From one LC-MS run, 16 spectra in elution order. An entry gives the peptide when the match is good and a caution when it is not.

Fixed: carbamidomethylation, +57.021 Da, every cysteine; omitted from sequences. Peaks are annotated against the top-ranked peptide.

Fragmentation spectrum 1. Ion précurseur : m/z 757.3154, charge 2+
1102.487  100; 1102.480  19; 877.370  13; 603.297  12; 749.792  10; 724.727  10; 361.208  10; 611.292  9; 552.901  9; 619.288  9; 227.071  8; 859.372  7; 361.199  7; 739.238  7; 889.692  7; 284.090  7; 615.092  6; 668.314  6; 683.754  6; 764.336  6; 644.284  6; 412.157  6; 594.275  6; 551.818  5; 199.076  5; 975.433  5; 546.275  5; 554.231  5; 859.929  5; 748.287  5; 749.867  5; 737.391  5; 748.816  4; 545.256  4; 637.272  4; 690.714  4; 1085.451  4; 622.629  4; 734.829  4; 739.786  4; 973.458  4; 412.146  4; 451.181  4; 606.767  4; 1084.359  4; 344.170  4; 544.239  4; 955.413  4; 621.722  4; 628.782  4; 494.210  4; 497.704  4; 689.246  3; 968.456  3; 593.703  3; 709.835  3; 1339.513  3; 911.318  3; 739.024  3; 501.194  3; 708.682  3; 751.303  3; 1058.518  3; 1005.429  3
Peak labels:
- 361.199: y2+
- 546.275: y4+
- 603.297: y5+
- 877.370: y7+
- 1005.429: y8+
- 1102.487: y9+
- 644.284: y11++
- 284.090: b3+
- 412.146: b4+
- 751.303: b7+
- 911.318: b8+
- 1339.513: b12+
- 344.170: y2-NH3+
- 1085.451: y9-NH3+
- 748.816: parent-NH3++
Ranking:
* EN(-17.03)GQPQNCGGQWR: 75%
Measured neutral mass: 1512.616 Da

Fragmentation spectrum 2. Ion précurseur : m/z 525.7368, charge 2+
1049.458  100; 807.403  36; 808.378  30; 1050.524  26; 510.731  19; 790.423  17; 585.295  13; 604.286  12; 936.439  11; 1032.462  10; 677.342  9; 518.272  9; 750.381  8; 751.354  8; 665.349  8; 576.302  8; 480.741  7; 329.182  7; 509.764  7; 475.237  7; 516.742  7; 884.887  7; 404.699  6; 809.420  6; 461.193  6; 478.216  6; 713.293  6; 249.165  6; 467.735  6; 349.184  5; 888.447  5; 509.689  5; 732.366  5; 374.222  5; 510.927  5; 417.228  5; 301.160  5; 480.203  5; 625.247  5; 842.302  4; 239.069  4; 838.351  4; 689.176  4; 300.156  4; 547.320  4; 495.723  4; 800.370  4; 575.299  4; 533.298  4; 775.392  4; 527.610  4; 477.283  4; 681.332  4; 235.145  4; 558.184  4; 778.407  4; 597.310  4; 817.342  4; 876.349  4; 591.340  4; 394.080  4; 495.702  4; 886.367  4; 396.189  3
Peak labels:
- 475.237: y3+
- 604.286: y4+
- 751.354: y5+
- 808.378: y6+
- 713.293: b6+
- 876.349: b7+
Ranking:
* (+26.02)-SEGFEHYR: 35%
Measured neutral mass: 1049.459 Da

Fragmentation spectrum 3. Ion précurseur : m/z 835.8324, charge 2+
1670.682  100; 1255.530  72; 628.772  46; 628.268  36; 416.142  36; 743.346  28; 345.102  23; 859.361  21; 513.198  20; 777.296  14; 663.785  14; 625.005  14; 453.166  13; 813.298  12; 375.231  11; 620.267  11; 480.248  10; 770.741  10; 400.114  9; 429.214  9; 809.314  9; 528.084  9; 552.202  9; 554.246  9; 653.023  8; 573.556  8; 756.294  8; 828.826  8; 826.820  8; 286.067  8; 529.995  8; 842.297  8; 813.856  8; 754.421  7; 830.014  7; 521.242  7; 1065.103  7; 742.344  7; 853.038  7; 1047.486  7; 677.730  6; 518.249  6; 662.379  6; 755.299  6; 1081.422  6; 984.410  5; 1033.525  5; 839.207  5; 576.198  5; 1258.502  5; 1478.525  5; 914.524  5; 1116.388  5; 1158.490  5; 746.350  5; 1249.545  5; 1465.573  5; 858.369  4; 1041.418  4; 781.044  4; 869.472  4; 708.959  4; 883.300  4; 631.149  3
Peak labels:
- 743.346: y7+
- 858.369: y8+
- 1158.490: y11+
- 1255.530: y12+
- 628.268: y12++
- 663.785: y13++
- 345.102: b3+
- 416.142: b4+
- 513.198: b5+
- 813.298: b8+
- 521.242: y5-H2O+
- 552.202: b6-H2O+
- 1478.525: b15-H2O+
- 826.820: parent-H2O++
- 628.772: y12++ 13C
Ranking:
* NN(+0.98)DAPGNEN(+0.98)GFSGGYR: 30%
* N(+0.98)NDAPGNEN(+0.98)GFSGGYR: 30%
Measured neutral mass: 1669.650 Da

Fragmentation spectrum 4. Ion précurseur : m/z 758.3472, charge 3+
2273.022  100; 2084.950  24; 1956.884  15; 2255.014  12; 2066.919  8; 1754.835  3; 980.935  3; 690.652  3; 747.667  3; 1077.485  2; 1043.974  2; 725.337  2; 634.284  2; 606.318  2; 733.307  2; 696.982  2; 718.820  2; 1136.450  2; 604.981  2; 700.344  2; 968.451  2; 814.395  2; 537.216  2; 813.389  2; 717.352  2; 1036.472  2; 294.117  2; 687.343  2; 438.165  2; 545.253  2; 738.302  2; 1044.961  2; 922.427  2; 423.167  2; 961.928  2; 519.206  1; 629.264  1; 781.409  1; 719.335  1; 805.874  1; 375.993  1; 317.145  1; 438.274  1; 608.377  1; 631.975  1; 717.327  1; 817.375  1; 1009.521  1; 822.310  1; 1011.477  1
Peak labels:
- 438.274: y3+
- 781.409: y6+
- 1009.521: y8+
- 813.389: y13++
- 1754.835: y14+
- 1956.884: y16+
- 2084.950: y17+
- 317.145: b3+
- 519.206: b5+
- 1136.450: b10+
- 2066.919: y17-H2O+
- 1077.485: y18-H2O++
- 2273.022: parent+
Ranking:
* TSQN(+0.98)SELNNM(+15.99)QDLVEDYKK: 80%
Measured neutral mass: 2272.020 Da

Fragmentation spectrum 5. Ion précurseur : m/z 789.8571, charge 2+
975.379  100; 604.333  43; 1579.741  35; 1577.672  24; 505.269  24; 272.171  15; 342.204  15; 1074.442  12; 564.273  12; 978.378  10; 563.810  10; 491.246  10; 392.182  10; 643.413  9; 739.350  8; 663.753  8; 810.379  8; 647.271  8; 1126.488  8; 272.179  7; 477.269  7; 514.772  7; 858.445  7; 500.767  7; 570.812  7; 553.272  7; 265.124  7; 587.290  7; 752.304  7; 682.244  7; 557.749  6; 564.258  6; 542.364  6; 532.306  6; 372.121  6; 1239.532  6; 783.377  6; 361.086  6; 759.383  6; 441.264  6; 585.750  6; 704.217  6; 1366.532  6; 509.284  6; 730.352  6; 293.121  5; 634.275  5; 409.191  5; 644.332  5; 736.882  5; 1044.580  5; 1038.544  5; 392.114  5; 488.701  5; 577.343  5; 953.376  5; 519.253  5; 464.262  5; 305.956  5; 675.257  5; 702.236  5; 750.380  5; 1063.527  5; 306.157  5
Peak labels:
- 272.171: y2+
- 975.379: y8+
- 1074.442: y9+
- 1366.532: y11+
- 342.204: b3+
- 505.269: b4+
- 604.333: b5+
- 675.257: y11-NH3++
- 477.269: a4+
- 392.182: internal-VEY
- 491.246: internal-VEYV
- 704.217: internal-PEN(+0.98)SCD
Ranking:
* IVEYVPEN(+0.98)SCDPR: 60%
Measured neutral mass: 1577.700 Da

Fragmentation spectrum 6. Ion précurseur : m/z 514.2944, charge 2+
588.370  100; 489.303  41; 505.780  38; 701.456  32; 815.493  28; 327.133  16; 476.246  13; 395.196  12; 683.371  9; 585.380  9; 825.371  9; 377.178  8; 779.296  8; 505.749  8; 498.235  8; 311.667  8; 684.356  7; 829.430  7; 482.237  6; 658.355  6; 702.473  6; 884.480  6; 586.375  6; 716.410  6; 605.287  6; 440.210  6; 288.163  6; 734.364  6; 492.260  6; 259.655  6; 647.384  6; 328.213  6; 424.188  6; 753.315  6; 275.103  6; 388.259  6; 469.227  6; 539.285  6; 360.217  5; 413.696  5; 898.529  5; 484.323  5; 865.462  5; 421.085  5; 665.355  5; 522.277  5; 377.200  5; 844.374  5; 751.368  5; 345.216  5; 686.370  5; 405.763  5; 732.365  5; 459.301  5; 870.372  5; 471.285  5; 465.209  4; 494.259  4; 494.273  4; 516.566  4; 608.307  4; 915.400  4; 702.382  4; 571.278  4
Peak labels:
- 388.259: y3+
- 489.303: y4+
- 588.370: y5+
- 701.456: y6+
- 815.493: y7+
- 327.133: b3+
- 440.210: b4+
- 539.285: b5+
- 471.285: y4-H2O+
- 751.368: b7-NH3+
- 505.780: parent-NH3++
Ranking:
* (+26.02)-EGNIVTQIK: 85%
Measured neutral mass: 1026.574 Da

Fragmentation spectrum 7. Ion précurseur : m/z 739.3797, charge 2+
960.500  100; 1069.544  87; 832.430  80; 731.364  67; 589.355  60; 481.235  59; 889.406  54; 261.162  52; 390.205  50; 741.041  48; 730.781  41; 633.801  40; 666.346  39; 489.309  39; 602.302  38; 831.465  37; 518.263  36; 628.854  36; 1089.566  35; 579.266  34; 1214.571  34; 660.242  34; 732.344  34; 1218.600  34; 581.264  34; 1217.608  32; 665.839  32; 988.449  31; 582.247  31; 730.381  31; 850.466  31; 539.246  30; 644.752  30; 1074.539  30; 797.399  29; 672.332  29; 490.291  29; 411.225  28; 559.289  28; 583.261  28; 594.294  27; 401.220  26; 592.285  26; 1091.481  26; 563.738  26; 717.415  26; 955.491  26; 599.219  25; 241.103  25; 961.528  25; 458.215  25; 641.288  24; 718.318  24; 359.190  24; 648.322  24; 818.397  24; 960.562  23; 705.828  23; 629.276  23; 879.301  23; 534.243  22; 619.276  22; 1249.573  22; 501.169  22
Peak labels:
- 490.291: y4+
- 589.355: y5+
- 717.415: y6+
- 831.465: y7+
- 960.500: y8+
- 1217.608: y10+
- 665.839: y11++
- 261.162: b2+
- 390.205: b3+
- 518.263: b4+
- 889.406: b7+
- 359.190: y3-H2O+
- 730.381: parent-H2O++
- 666.346: y11++ 13C
Ranking:
* FLEQQ(+0.98)NQVLQ(+0.98)TK: 55%
* FLEQQN(+0.98)QVLQ(+0.98)TK: 35%
Measured neutral mass: 1476.745 Da

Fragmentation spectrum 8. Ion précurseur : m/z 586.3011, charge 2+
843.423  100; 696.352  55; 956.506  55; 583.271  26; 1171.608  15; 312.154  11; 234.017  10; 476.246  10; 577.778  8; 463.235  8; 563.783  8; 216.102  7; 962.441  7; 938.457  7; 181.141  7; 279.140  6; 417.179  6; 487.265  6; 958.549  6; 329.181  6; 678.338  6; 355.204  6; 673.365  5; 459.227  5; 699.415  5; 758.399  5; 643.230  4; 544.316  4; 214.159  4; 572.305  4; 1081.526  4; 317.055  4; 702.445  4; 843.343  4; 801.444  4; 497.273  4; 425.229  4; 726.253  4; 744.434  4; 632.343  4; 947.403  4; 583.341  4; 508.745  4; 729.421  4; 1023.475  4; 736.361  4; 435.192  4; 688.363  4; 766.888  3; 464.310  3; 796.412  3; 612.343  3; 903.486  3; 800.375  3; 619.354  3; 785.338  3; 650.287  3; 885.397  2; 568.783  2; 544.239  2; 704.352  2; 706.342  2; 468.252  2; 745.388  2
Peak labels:
- 468.252: y4+
- 583.271: y5+
- 696.352: y6+
- 843.423: y7+
- 956.506: y8+
- 216.102: b2+
- 329.181: b3+
- 476.246: b4+
- 704.352: b6+
- 678.338: y6-H2O+
- 312.154: b3-NH3+
- 459.227: b4-NH3+
- 572.305: b5-NH3+
Ranking:
* SQLFIN(+0.98)SYAK: 98%
From protein: T-complex protein 1 subunit eta (CCT7, Q9SF16)
Position in protein: 434-443
Measured neutral mass: 1170.588 Da

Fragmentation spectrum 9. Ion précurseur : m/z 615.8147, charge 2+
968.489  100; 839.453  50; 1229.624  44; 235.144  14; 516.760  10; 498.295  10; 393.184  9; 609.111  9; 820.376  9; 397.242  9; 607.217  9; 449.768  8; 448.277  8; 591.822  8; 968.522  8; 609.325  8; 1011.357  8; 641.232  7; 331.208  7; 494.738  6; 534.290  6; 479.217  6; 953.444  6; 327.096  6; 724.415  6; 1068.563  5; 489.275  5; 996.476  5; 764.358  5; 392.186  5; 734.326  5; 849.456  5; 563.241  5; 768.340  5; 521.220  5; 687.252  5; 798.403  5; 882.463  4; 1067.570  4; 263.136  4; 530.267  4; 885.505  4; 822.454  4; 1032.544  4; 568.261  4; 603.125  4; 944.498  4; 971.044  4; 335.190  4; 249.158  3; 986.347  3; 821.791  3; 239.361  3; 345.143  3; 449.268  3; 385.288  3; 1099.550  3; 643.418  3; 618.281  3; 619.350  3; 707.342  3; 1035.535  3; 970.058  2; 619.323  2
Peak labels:
- 335.190: y3+
- 448.277: y4+
- 724.415: y6+
- 839.453: y7+
- 968.489: y8+
- 1067.570: y9+
- 534.290: y9++
- 263.136: b2+
- 392.186: b3+
- 235.144: a2+
Ranking:
* YVEDYLITSK: 99%
Measured neutral mass: 1229.615 Da

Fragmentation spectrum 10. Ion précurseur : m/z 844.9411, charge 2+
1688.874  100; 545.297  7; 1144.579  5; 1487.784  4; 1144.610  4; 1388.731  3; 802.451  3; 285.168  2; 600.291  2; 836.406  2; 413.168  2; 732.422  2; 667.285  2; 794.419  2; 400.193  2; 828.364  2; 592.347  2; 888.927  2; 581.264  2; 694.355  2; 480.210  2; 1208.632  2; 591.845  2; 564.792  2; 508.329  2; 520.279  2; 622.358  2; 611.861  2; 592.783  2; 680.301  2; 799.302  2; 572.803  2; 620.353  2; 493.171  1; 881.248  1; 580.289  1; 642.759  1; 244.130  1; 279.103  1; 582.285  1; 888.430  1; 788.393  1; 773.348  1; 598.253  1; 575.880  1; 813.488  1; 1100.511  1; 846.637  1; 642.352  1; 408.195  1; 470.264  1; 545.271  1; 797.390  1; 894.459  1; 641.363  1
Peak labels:
- 520.279: y4+
- 732.422: y6+
- 1144.579: y10+
- 572.803: y10++
- 694.355: y12++
- 794.419: y14++
- 545.297: b5+
- 642.352: b6+
- 1688.874: parent+
Ranking:
* TTVDKPEDAIVIEMK: 70%
Measured neutral mass: 1687.868 Da

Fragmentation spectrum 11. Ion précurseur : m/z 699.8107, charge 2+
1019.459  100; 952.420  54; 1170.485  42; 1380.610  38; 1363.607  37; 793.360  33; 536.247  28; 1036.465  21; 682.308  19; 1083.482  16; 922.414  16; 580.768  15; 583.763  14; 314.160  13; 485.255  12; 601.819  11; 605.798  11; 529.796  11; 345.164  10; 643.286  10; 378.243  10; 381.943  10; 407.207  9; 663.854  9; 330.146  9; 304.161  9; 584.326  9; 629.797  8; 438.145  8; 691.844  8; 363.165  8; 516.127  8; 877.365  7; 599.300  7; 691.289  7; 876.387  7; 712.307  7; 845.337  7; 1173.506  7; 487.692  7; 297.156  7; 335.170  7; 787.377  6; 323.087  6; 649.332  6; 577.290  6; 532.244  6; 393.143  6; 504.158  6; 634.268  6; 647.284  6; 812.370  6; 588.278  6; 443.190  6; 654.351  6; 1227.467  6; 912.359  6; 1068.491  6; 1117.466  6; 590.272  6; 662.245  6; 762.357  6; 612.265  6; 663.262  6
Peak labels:
- 536.247: y5+
- 649.332: y6+
- 952.420: y9+
- 1170.485: y11+
- 634.268: b6+
- 297.156: b3-H2O+
Ranking:
* NLSMGMN(+0.98)LGNMSK selected as M+1: 75%
Measured neutral mass: 1397.607 Da (M+1 peak)

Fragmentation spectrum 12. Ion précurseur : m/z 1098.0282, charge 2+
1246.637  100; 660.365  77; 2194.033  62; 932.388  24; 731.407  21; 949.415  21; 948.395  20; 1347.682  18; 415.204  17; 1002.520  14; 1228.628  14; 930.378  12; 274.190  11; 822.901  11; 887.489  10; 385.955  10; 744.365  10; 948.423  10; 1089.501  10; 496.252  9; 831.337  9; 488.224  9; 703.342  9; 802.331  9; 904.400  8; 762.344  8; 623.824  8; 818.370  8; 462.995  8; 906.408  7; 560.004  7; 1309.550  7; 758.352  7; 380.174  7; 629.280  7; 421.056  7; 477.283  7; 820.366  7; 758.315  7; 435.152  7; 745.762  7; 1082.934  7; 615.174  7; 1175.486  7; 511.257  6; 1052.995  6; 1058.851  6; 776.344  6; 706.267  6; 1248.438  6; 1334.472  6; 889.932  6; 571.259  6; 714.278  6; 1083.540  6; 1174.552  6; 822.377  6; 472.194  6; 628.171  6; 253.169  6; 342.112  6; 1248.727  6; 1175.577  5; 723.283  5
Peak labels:
- 274.190: y2+
- 660.365: y6+
- 731.407: y7+
- 887.489: y9+
- 1002.520: y10+
- 1246.637: y12+
- 623.824: y12++
- 1347.682: y13+
- 435.152: b4+
- 948.423: b9+
- 1228.628: y12-H2O+
- 758.315: b7-H2O+
- 1175.486: b11-NH3+
- 2194.033: parent+
Ranking:
* DMSTVQNATPFN(+0.98)GVAPSTTVR selected as M+1: 90%
Measured neutral mass: 2194.042 Da (M+1 peak)

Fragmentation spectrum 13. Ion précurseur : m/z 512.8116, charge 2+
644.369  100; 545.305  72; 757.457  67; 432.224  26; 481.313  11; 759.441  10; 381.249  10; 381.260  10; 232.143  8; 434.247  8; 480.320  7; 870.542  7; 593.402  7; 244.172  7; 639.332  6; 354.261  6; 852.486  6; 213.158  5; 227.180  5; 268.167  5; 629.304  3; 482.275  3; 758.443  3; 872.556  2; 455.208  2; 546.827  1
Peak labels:
- 232.143: y2+
- 432.224: y4+
- 545.305: y5+
- 644.369: y6+
- 757.457: y7+
- 870.542: y8+
- 268.167: b3+
- 381.249: b4+
- 480.320: b5+
- 593.402: b6+
- 213.158: internal-IV
Ranking:
* (+26.02)-AGIIVLAEGR: 80%
Measured neutral mass: 1023.609 Da

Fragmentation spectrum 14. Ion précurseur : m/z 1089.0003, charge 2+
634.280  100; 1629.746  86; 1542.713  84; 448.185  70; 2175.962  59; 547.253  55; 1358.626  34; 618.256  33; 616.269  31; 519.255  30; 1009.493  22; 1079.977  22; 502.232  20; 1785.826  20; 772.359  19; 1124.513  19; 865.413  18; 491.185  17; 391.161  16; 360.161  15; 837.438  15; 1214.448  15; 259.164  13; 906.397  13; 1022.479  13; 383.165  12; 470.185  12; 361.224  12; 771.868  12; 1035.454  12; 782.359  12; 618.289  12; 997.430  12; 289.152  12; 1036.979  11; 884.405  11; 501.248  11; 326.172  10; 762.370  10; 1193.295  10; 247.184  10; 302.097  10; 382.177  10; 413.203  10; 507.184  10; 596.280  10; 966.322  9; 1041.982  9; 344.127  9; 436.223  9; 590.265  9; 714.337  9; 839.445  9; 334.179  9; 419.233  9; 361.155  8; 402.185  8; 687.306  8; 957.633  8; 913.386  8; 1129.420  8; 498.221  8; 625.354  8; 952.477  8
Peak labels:
- 837.438: y8+
- 952.477: y9+
- 1009.493: y10+
- 1124.513: y11+
- 1358.626: y13+
- 1542.713: y15+
- 771.868: y15++
- 1629.746: y16+
- 1785.826: y18+
- 391.161: b3+
- 448.185: b4+
- 547.253: b5+
- 634.280: b6+
- 714.337: y14-H2O++
- 884.405: y18-H2O++
- 1022.479: y20-NH3++
- 616.269: b6-H2O+
- 1035.454: b10-NH3+
- 519.255: a5+
- 1079.977: parent-NH3++
Ranking:
* DFQGVSPSSFDGN(+0.98)GNYSIGVK selected as M+1: 85%
From protein: Large ribosomal subunit protein uL5c (RPL5, O04603)
Position in protein: 168-188
Measured neutral mass: 2175.986 Da (M+1 peak)

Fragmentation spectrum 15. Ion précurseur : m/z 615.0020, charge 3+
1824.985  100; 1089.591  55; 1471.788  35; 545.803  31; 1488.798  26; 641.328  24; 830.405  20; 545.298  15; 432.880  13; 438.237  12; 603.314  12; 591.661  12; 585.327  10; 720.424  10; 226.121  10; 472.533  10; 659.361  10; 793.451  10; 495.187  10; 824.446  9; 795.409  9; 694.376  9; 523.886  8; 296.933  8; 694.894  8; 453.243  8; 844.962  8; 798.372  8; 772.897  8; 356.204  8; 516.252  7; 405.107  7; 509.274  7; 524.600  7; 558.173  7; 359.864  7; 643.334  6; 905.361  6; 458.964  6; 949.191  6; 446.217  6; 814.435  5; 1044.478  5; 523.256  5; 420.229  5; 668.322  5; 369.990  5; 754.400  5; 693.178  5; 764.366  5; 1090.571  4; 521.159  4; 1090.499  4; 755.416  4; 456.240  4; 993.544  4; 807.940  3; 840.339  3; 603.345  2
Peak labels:
- 793.451: y6+
- 1089.591: y9+
- 545.298: y9++
- 694.376: y12++
- 1488.798: y13+
- 844.962: y15++
- 456.240: b5+
- 641.328: b7+
- 754.400: b8+
- 1471.788: y13-NH3+
- 438.237: b5-H2O+
- 509.274: b6-H2O+
- 453.243: internal-NIPQ
- 668.322: internal-PQAIEE
Ranking:
* (+26.02)-AGTVTANIPQAIEEFKK: 35%
Measured neutral mass: 1841.984 Da

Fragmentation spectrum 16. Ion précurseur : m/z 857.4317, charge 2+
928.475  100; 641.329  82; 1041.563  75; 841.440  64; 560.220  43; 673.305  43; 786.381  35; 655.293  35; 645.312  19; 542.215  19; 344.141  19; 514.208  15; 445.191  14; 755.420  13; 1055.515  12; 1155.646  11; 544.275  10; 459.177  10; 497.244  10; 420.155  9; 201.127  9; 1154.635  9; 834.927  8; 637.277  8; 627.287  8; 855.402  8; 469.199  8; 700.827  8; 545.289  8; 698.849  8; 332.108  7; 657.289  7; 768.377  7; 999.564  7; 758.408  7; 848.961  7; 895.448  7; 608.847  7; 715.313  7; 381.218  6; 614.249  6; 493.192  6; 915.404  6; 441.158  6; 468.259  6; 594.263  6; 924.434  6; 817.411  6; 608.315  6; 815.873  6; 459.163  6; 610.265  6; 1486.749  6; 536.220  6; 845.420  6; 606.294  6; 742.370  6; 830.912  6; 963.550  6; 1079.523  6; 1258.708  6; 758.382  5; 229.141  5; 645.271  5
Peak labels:
- 381.218: y3+
- 544.275: y4+
- 641.329: y5+
- 841.440: y7+
- 928.475: y8+
- 1041.563: y9+
- 1154.635: y10+
- 344.141: b3+
- 459.177: b4+
- 560.220: b5+
- 673.305: b6+
- 786.381: b7+
- 441.158: b4-H2O+
- 542.215: b5-H2O+
- 655.293: b6-H2O+
- 768.377: b7-H2O+
- 855.402: b8-H2O+
- 1055.515: b10-H2O+
- 201.127: a2+
- 645.312: a6+
- 332.108: internal-DDT
- 445.191: internal-LDDT
- 1155.646: y10+ 13C
Ranking:
* DLDDTLLSSIPYYAK: 99%
Measured neutral mass: 1712.849 Da

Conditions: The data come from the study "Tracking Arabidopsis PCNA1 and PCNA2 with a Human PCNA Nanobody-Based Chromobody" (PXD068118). organism=Arabidopsis thaliana. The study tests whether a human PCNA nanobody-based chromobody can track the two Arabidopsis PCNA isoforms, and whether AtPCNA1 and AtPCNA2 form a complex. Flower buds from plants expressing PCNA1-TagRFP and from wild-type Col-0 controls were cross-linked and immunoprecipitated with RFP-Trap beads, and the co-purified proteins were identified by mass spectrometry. The sample: material: flower buds; genotype: pPCNA1-PCNA1-TagRFP expressing; treatment: pull-down with RFP-Trap; extract: formaldehyde cross-linked RFP-Trap immunoprecipitate. Cleavage enzyme: trypsin. Which instrument? timsTOF Pro 2.